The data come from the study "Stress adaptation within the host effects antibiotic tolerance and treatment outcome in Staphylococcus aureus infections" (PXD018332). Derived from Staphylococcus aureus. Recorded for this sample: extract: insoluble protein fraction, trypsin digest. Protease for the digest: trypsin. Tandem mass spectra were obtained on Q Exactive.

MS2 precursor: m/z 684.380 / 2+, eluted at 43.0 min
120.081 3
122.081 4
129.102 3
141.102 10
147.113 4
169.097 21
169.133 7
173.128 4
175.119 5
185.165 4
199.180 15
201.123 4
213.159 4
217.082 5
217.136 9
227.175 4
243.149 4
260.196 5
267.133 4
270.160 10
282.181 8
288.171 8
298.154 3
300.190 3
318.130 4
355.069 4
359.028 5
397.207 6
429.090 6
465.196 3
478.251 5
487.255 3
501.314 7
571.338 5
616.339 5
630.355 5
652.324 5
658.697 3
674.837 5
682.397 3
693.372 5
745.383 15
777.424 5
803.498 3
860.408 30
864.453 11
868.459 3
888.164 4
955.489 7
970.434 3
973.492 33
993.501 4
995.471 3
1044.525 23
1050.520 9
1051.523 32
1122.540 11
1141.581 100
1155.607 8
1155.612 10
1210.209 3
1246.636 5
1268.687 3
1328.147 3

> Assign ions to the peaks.
y(1) +K 147.11, y(2) +L 260.20, y(5) +NNQ 616.34, y(6) +E 745.38, y(7) +D 860.41, y(8) +I 973.49, y(9) +A 1044.53, y(10) +P 1141.58, b(2) +II 227.18, y(1)-H2O 129.10, y(8)-H2O 955.49, a(2) 199.18, internal PA-CO 141.10, internal PA 169.10, internal IPA 282.18, internal PAID 397.21

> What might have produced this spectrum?
IIPAIDENNQLK
Match probability: 0.99
Could also be: none found

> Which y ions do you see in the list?
y1, y2, y5, y6, y7, y8, y9 and y10.

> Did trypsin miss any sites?
None present.

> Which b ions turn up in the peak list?
b2.

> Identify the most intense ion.
m/z 1141.581 is assigned as y(10), that is, the last 10 residues (PAIDENNQLK), charge 1+.